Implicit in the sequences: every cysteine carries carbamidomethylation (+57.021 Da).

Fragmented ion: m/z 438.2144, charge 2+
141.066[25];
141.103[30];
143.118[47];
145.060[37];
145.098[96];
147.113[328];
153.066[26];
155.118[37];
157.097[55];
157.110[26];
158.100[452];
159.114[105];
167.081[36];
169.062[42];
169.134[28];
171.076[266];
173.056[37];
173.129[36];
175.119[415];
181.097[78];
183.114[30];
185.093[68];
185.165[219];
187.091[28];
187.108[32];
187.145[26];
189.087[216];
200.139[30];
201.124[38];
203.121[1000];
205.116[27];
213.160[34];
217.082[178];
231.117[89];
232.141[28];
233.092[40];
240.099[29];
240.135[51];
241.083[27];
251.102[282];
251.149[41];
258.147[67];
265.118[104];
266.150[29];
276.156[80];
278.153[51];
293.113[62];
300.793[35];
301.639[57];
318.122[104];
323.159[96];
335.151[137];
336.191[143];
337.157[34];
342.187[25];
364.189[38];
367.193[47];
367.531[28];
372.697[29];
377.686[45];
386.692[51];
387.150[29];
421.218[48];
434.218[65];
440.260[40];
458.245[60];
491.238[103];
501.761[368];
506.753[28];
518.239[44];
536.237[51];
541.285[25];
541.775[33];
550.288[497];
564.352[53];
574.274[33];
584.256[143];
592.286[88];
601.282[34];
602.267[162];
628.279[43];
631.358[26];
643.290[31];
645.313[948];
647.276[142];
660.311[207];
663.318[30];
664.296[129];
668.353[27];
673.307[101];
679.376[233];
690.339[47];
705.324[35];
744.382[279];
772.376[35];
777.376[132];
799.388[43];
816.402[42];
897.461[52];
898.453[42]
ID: MVAT(-18.01)GVCR, 55%
Neutral mass: 874.414 Da
Fragment ions: y1-H2O at 157.110 | y1 at 175.119 | a2 at 203.121 | b2 at 231.117 | internal-T(-18.01)GV at 240.135 | y2-NH3 at 318.122 | y6^2 at 323.159 | y2 at 335.151 | y7^2 at 372.697 | y3 at 434.218 | y4 at 491.238 | b6 at 541.285 | y5 at 574.274 | y6-NH3 at 628.279 | y6 at 645.313 | y7 at 744.382

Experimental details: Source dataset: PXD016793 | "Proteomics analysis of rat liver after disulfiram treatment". Source species: Rattus norvegicus. Sample conditions: strain: Sprague-Dawley; material: liver; treatment: disulfiram; dose: 100 mg/kg body weight; medium: standard diet; time: 12 weeks. Protein digestion was performed with trypsin. The mass spectrometer used was Q Exactive, with HCD as the fragmentation method.